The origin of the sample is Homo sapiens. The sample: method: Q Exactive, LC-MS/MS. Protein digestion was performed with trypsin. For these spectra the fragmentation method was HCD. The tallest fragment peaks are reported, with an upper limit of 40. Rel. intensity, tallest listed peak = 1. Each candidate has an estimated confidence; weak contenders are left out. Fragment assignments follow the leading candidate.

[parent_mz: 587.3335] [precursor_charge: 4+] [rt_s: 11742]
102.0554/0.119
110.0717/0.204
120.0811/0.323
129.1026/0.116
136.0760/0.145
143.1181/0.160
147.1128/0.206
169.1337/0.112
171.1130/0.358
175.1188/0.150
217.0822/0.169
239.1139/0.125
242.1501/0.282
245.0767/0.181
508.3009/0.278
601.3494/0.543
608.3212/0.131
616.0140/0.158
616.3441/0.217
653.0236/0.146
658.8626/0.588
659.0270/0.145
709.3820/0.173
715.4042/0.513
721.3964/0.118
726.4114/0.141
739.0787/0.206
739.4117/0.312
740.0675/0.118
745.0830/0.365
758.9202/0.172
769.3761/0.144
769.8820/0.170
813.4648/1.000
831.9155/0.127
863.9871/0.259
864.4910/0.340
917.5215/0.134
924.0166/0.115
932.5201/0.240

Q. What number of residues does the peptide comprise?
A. The peptide is 21 residues long.

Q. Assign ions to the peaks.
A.
- y1, 175.1188
- y8++, 508.3009
- y10++, 601.3494
- y11++, 658.8626
- y12++, 715.4042
- y14++, 813.4648
- y15++, 863.9871
- y16++, 932.5201
- y20+++, 745.0830
- b2, 171.1130
- b3, 242.1501
- b7, 721.3964
- b9, 917.5215
- b12-NH3++, 608.3212
- a2, 143.1181
- internal HT, 239.1139
- immonium E, 102.0554
- immonium H, 110.0717
- y15++ isotope, 864.4910

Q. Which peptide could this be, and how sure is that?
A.
- LGALQHTPVLDSVVEETLRLR [99%]